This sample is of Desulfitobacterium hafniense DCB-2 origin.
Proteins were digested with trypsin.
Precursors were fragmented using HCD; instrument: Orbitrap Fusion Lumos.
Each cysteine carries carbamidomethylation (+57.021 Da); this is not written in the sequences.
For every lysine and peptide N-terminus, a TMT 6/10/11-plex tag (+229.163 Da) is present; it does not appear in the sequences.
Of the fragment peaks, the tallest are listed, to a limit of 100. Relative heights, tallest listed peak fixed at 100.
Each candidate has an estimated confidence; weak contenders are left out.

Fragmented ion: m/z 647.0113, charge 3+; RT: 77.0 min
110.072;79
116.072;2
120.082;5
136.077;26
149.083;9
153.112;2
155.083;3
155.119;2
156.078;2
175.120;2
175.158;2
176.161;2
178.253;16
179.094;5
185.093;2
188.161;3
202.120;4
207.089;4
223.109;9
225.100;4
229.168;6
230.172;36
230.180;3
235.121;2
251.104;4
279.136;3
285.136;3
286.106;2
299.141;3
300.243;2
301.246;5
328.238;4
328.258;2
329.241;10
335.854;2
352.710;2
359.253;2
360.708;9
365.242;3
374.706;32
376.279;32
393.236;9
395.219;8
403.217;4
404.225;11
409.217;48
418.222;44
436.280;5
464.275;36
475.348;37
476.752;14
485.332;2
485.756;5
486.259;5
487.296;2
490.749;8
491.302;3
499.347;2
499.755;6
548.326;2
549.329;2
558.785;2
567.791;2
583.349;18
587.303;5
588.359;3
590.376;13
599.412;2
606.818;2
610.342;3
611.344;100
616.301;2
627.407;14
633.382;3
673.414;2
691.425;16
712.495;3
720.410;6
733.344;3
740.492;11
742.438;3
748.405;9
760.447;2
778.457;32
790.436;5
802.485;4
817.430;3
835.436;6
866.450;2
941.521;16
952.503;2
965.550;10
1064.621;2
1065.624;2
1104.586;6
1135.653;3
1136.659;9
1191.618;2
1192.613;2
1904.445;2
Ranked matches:
1) YAFHSYYSTDVK, probability 0.99
Modified residues: only the fixed ones; Chemical formula: C86[13C]8H133N17[15N]2O25; Calculated monoisotopic mass: 1937.9929 Da; Error: +9.9 ppm; Backbone bonds with an ion: 11 of 11; Protein match: Uncharacterized protein (Dhaf_0983, B8FYF6); Protein positions: 140-151; Taxon: Desulfitobacterium hafniense; Measured neutral mass: 1938.012 Da
Labelled peaks:
mz,ion
611.34,b3
110.07,imm(H)
409.22,b5-H2O^2
418.22,b5^2
475.35,y2
464.28,b2
230.17,cleaved tag
374.71,b4^2
778.46,y5
376.28,y1
136.08,imm(Y)
583.35,a3
941.52,y6
691.43,y4
590.38,y3
223.11,internal-SY-CO
393.24,b1
748.41,b4
490.75,b6-H2O^2
1104.59,y7
835.44,b5
720.41,a4
499.76,b6^2
436.28,a2
120.08,imm(F)
587.30,y8-H2O^2
207.09,internal-HS-H2O
225.10,internal-HS
251.10,internal-SY
817.43,b5-H2O
285.14,internal-FH
365.24,a1
673.41,y4-H2O
359.25,y1-NH3
1192.61,y8 13C
760.45,y5-H2O
1191.62,y8